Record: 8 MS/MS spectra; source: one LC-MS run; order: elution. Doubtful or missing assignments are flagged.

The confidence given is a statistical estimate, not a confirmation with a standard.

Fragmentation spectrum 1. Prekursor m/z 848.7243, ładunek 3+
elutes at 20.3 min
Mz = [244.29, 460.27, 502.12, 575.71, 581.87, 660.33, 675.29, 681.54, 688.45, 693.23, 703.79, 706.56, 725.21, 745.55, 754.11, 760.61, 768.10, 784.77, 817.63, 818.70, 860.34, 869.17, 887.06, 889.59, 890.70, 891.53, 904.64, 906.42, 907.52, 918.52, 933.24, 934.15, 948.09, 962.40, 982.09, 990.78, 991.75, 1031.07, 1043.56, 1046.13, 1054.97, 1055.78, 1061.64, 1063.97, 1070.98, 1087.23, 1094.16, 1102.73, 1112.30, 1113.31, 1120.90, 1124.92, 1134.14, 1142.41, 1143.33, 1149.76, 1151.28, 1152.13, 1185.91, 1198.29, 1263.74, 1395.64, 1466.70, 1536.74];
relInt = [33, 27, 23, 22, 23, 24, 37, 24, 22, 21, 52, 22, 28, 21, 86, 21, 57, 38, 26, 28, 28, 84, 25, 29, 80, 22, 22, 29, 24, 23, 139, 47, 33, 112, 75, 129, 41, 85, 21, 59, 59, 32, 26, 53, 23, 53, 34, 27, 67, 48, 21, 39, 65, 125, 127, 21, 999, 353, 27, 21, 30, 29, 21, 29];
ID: SSFDGASLASDKNDCKTESKNDPK [90%]
From protein: GRAM domain-containing protein 2B (GRAMD2B, Q96HH9)
Explained peaks:
y2 244.29
y6 688.45
y13^2 754.11
y16^2 890.70
y8 918.52
y18^2 990.78
y21^2 1112.30
b22-18^2 or b22-17^2 1142.41
b22^2 1151.28
b14 1395.64

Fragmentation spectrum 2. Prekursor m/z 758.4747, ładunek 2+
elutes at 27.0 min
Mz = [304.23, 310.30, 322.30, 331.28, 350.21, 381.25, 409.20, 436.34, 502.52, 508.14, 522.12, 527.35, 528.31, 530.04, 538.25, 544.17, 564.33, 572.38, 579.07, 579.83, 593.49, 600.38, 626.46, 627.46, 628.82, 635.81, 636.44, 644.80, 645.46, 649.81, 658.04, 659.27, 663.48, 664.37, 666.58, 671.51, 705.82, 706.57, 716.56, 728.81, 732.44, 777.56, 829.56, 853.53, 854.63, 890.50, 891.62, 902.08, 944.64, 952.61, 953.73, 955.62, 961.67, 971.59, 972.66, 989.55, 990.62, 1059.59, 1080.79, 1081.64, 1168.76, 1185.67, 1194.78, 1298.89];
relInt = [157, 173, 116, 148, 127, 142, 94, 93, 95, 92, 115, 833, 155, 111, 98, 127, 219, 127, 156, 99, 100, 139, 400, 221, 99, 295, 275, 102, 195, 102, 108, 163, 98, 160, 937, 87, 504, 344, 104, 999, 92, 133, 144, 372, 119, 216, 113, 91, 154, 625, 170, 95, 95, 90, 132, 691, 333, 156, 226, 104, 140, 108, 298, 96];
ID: AIHNKVNIVPVIAK [99%]
Bonds covered: 10 of 13
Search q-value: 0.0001
From protein: Septin-2 (SEPTIN2, Q15019)
Explained peaks:
b3-18 304.23
b3 322.30
y3 331.28
b4 436.34
y5 527.35
y5 M+1 528.31
b5 564.33
y6 626.46
b6-18 645.46
b6 663.48
y12^2 666.58
b7 777.56
y8 853.53
y8 M+1 854.63
b8 890.50
b8 M+1 891.62
y9 952.61
y9 M+1 953.73
b9-18 971.59
b9-17 972.66
b9 989.55
b9 M+1 990.62
y10 1080.79
y10 M+1 1081.64
b11-17 1168.76
b11 1185.67
y11 1194.78
b12 1298.89

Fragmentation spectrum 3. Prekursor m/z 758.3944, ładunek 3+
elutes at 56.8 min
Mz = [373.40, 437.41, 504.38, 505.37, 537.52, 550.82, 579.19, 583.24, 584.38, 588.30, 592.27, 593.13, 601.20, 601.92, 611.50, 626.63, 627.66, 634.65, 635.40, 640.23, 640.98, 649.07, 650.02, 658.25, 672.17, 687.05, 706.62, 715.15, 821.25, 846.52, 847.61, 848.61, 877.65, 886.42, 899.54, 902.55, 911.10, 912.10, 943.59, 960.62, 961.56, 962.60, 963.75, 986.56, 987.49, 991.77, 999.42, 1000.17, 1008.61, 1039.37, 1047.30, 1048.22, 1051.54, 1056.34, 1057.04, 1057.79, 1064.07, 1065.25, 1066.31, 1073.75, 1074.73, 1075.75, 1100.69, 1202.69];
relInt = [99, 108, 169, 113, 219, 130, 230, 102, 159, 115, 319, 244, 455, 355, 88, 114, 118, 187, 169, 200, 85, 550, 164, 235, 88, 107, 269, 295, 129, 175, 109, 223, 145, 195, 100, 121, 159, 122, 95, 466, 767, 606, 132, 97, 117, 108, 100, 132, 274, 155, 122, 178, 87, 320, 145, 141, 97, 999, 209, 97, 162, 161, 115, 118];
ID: none found

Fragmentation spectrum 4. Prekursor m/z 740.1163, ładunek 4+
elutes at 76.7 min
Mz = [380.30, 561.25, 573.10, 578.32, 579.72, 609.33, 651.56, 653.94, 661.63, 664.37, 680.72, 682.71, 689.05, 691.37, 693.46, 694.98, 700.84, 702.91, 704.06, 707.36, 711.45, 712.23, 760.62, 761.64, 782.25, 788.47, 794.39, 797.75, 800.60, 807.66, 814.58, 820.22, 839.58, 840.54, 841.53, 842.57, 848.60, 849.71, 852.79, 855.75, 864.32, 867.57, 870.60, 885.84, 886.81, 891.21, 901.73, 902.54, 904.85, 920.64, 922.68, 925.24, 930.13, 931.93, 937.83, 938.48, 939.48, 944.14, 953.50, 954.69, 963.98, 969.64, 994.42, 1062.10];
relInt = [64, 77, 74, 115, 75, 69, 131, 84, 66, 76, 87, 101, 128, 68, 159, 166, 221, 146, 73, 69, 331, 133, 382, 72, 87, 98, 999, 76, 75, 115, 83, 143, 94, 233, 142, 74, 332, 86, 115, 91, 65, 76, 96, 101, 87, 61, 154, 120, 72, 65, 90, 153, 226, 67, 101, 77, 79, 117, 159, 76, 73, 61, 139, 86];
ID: QGTQYTFSSIEREEYGKLFDFVNAK [95%]
Bonds covered: 8 of 24
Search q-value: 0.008
From protein: FACT complex subunit SSRP1 (SSRP1, Q08945)
Explained peaks:
y5 or b5 578.32
y17^3 682.71
y6 693.46
y18^3 711.45
y19^3 760.62
y20^3 or b20^3 794.39
y7 840.54
y7 M+1 841.53
y21^3 848.60
b16-18^2 930.13
y24^3 944.14
y8 953.50
y8 M+1 954.69

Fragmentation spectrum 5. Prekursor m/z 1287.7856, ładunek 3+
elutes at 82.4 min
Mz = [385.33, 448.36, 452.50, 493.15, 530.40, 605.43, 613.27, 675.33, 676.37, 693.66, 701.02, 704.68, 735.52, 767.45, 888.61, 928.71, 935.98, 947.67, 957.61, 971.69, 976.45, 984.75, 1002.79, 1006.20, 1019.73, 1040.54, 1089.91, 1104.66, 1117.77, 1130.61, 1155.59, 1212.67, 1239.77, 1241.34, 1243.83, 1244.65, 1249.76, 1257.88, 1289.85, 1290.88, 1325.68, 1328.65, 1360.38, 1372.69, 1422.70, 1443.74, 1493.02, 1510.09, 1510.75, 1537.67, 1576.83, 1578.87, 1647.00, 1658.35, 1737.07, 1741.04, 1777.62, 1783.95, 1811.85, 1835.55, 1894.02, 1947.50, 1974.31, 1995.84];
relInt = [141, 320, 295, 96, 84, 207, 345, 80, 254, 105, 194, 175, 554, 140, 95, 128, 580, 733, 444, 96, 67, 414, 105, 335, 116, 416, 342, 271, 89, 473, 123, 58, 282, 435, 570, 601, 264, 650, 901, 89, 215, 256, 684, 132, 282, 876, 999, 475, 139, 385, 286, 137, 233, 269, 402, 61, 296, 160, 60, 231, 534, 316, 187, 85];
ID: no reliable match

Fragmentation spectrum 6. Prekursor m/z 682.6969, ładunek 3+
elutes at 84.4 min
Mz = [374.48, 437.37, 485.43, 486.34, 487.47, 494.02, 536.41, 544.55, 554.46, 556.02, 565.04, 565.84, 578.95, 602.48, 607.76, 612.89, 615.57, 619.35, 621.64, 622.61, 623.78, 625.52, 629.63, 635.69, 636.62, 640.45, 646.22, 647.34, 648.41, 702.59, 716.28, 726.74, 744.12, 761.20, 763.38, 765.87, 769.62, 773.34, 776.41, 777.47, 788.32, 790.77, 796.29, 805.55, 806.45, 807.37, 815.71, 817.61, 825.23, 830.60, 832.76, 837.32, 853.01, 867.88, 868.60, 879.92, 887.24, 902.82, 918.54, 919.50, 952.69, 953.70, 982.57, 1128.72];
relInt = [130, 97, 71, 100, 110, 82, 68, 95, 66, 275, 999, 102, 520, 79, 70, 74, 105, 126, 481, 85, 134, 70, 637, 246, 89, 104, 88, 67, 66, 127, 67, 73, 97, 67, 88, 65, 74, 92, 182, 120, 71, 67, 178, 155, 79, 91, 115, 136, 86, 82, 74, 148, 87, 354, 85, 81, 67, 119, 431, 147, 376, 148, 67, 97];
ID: AAPCIYWLPLTDSQIVQK [90%]
From protein: Apoptotic chromatin condensation inducer in the nucleus (ACIN1, Q9UKV3)
Explained peaks:
y3 374.48
y4 487.47
b10-18^2 or y10-18^2 556.02
y10^2 or b10^2 565.04
y5 615.57
b6 619.35
y11^2 621.64
y6 702.59
y13^2 796.29
b7 805.55
b7 M+1 806.45
y7 817.61
b15^2 837.32
y8 or b8 918.54
y16^2 952.69
b10 or y10 1128.72

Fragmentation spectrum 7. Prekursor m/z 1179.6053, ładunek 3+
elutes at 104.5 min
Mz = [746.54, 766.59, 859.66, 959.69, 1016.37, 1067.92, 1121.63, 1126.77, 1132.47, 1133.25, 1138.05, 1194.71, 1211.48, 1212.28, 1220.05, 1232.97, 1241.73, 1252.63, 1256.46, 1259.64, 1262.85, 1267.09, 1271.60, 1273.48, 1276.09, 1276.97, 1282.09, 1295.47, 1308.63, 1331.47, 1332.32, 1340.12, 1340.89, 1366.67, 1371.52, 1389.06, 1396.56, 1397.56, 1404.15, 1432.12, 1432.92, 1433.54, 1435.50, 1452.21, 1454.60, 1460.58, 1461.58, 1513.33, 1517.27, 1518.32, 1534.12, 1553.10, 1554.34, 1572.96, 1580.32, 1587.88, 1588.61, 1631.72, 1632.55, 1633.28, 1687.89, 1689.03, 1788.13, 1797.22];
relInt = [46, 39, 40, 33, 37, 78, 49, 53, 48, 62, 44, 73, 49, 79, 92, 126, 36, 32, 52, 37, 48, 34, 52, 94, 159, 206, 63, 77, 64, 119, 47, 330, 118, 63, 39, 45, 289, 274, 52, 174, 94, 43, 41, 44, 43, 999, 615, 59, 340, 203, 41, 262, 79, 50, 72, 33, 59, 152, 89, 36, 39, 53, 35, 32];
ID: FQSAAIGALQEASEAYLVGLFEDTNLCAIHAKR [90%]
From protein: Histone H3.3 (H3-3A, P84243)
Explained peaks:
b8 746.54
b9 859.66
y10 1126.77
y11 1241.73
y23^2 1276.09
y24^2 1340.12
y25^2 1396.56
y26^2 1432.12
y27^2 1460.58
y28^2 1517.27
y30^2 1587.88
y31^2 1631.72
y15 1687.89

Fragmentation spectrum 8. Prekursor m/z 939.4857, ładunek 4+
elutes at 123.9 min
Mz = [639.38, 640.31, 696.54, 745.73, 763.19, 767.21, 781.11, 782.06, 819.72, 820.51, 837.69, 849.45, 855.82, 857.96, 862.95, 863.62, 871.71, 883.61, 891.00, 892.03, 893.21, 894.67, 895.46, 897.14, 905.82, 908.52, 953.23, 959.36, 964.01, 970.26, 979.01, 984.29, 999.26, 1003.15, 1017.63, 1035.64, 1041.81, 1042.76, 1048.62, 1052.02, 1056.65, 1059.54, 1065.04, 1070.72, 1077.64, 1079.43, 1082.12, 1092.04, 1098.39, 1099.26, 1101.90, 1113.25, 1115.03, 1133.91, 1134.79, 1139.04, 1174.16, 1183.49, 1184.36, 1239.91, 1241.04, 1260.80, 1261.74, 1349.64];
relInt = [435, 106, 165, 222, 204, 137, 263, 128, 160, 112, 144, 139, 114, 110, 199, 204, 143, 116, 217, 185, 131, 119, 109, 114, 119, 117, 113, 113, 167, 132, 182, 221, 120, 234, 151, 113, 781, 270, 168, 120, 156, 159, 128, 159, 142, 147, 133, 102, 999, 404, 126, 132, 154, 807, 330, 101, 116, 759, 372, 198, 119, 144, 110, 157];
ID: QIHNQDLPLSMIVAIDEISLFLDTEVLSSDDRK [90%]
Bonds covered: 8 of 32
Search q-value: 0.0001
From protein: Pogo transposable element with ZNF domain (POGZ, Q7Z3K3)
Explained peaks:
b11^2 639.38
b14^2 781.11
b15^2 837.69
b7 849.45
y17^2 984.29
y18^2 1041.81
y9 1048.62
b9 or b19^2 1059.54
y19^2 1098.39
y20^2 1133.91
y21^2 1183.49
y22^2 1239.91

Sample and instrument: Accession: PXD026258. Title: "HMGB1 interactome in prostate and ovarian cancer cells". The analysed material came from Homo sapiens. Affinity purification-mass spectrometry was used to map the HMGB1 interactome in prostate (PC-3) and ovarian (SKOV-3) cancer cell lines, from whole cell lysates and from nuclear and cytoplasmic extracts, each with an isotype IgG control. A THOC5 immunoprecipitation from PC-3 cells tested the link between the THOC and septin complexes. Sample conditions: material: cancer cells. Protease for the digest: trypsin. Instrument = LTQ Orbitrap Velos; fragmentation = CID. Fragments were measured at unit resolution, so match them within 0.5 m/z.